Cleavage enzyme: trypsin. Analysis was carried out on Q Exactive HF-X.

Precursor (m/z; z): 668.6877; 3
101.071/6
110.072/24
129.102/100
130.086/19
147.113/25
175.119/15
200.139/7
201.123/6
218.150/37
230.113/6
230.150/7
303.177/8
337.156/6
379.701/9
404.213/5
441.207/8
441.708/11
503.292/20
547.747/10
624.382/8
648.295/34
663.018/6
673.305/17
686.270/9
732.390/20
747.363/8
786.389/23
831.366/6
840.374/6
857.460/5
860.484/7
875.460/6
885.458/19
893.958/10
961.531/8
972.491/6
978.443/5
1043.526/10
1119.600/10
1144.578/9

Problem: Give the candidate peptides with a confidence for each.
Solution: {"TWRNDLVSATKTQVADAK": "99%"}

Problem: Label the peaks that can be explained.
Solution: 101.07: imm(Q), 129.10: y1-H2O, 130.09: y1-NH3, 147.11: y1, 200.14: y2-H2O, 201.12: y2-NH3, 218.15: y2, 230.11: TQ internal, 230.15: TK internal, 337.16: b5^2, 404.21: y4, 663.02: prec-NH3^3, 673.31: b5, 732.39: y7, 786.39: b6, 857.46: a7, 860.48: y8, 885.46: b7, 893.96: b16^2, 961.53: y9, 972.49: b8, 1043.53: b9, 1119.60: y11, 1144.58: b10

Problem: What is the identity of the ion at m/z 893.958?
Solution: The peak at m/z 893.958 comes from b16^2, that is, the first 16 residues (TWRNDLVSATKTQVAD), charge 2+.